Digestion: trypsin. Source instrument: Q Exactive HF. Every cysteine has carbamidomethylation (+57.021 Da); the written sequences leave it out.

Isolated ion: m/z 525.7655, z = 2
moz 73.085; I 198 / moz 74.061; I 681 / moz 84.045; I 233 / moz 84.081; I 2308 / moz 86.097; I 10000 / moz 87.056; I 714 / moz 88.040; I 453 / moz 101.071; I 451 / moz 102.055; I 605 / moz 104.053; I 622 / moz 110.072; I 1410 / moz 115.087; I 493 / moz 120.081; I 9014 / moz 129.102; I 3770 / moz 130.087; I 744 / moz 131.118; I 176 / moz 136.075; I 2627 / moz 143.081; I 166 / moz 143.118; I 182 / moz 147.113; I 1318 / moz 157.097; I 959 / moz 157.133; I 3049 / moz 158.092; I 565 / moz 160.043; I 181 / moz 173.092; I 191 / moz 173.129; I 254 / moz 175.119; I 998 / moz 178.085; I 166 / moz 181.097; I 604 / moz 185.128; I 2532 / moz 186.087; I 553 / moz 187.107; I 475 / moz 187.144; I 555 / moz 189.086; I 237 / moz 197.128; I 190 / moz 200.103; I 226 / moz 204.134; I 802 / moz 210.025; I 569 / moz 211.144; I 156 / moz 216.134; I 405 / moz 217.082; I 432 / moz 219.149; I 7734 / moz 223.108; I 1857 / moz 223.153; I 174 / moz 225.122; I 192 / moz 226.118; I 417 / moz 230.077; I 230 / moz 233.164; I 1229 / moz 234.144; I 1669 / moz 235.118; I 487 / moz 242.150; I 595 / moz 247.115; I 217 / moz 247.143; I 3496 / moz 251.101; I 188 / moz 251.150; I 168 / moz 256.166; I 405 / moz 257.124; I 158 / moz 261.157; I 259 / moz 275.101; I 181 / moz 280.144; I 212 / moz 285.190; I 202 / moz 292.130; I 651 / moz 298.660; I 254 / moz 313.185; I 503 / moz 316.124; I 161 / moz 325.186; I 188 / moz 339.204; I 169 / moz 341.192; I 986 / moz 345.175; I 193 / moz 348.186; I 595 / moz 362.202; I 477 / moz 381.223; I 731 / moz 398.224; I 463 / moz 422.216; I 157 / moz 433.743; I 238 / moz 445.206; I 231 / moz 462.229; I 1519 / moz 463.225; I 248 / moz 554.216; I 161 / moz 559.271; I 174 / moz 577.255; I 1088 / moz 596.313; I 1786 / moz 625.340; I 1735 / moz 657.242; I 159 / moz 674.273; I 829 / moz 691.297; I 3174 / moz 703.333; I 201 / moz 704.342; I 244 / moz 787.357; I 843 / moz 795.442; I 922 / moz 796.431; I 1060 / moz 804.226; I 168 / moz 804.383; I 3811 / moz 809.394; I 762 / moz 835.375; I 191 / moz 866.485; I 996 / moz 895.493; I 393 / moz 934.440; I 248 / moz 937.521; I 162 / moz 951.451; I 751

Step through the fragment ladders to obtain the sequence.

The neutral mass calculated from the precursor m/z 525.7655 and charge 2+ is 1049.516 Da.

Stepping through the y ions from the C-terminus, beginning from water plus a proton (19.018):
y1 147.113: +128.095 = K
y2 234.144: +87.031 = S
y3 348.186: +114.042 = N
y4 462.229: +114.043 = N
y5 577.255: +115.026 = D
y6 691.297: +114.042 = N
y7 804.383: +113.086 = L/I
y8 951.451: +147.068 = F
Difference between MH+ and the last y ion: 99.07 = V

Take a proton (1.007) as the start and read the b series from the N-terminus:
b2 247.143: +246.136 = maybe F + V; order not shown
b? 703.333: +456.190 = a stretch of undetermined residues
Going from the last b ion to the whole peptide (MH+ minus water): 329.18 = a stretch of undetermined residues

Spectrum assigned to VFLNDNNSK (calc. 1049.514 Da). The steps do not tell L from I, so the letters chosen there are not shown by the ladders.

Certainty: 0.99
Fragment ions: 84.081 immonium K-17, 86.097 immonium L/I, 87.056 immonium N, 88.040 immonium D, 120.081 immonium F, 129.102 y1-18, 130.087 y1-17, 147.113 y1, 216.134 y2-18, 219.149 a2, 223.108 y4-17^2+, 230.077 int(ND), 233.164 int(FL-28), 234.144 y2, 247.143 b2, 261.157 int(FL), 316.124 int(NNS), 348.186 y3, 445.206 y4-17, 462.229 y4, 577.255 y5, 674.273 y6-17, 691.297 y6, 703.333 b6, 787.357 y7-17, 804.383 y7, 951.451 y8
Probable co-eluting peptide: GVVSLPHGTGK (2+), giving 157.097 b2, 204.134 y2, 256.166 b3, 362.202 y4, 596.313 y6, 796.431 y8, 895.493 y9